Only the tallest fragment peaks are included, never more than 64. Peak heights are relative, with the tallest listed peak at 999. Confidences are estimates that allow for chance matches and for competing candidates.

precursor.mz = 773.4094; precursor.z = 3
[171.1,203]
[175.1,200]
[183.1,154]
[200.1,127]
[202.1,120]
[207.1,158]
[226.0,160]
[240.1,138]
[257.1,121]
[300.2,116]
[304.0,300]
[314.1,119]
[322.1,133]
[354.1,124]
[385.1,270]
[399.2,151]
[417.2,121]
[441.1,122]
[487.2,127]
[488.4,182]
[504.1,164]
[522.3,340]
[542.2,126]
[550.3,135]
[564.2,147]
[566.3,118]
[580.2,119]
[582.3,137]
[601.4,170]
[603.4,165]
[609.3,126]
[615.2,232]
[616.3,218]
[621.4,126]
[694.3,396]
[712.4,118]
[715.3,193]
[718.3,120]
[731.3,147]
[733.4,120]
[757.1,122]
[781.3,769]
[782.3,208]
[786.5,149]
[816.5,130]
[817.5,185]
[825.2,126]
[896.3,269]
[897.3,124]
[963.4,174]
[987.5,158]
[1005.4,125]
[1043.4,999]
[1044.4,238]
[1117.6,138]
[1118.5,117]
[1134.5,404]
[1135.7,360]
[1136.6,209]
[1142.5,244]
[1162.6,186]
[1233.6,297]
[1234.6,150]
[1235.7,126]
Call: ENQPLFEQVVGNFTNITVLR (99%)
Monoisotopic mass: 2317.2066 Da
Precursor mass error: -0.1 ppm
Matched intensity: 25%
Bond coverage: 11 of 19
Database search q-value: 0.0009
Protein: Amino acid adenylation domain (Tery_2968, Q110E8)
Protein's organism: Trichodesmium erythraeum
Neutral mass: 2317.206 Da
Residues whose order the peaks leave open: E1-L5, F6-E7, Q8-V9, T17-L19
Annotation:
[171.1,203] [none]
[175.1,200] [y1+]
[183.1,154] [none]
[200.1,127] [none]
[202.1,120] [none]
[207.1,158] [none]
[226.0,160] [b2-H2O+]
[240.1,138] [none]
[257.1,121] [none]
[300.2,116] [none]
[304.0,300] [none]
[314.1,119] [none]
[322.1,133] [none]
[354.1,124] [b3-H2O+]
[385.1,270] [none]
[399.2,151] [none]
[417.2,121] [none]
[441.1,122] [none]
[487.2,127] [none]
[488.4,182] [y4+]
[504.1,164] [none]
[522.3,340] [none]
[542.2,126] [none]
[550.3,135] [none]
[564.2,147] [b5-H2O+]
[566.3,118] [none]
[580.2,119] [none]
[582.3,137] [b5+]
[601.4,170] [y5+]
[603.4,165] [none]
[609.3,126] [none]
[615.2,232] [none]
[616.3,218] [none]
[621.4,126] [b11++]
[694.3,396] [none]
[712.4,118] [none]
[715.3,193] [y6+]
[718.3,120] [none]
[731.3,147] [y13++]
[733.4,120] [none]
[757.1,122] [none]
[781.3,769] [none]
[782.3,208] [none]
[786.5,149] [none]
[816.5,130] [y7+]
[817.5,185] [none]
[825.2,126] [none]
[896.3,269] [none]
[897.3,124] [none]
[963.4,174] [y8+]
[987.5,158] [none]
[1005.4,125] [none]
[1043.4,999] [none]
[1044.4,238] [none]
[1117.6,138] [none]
[1118.5,117] [none]
[1134.5,404] [y10+]
[1135.7,360] [y10+ iso1]
[1136.6,209] [none]
[1142.5,244] [none]
[1162.6,186] [none]
[1233.6,297] [y11+]
[1234.6,150] [y11+ iso1]
[1235.7,126] [none]

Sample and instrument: Origin (species): Trichodesmium erythraeum IMS101. Sample conditions: strain: IMS101. Digestion enzyme: trypsin. The mass spectrometer was Orbitrap Fusion. Fragment m/z values are accurate only to about 0.5.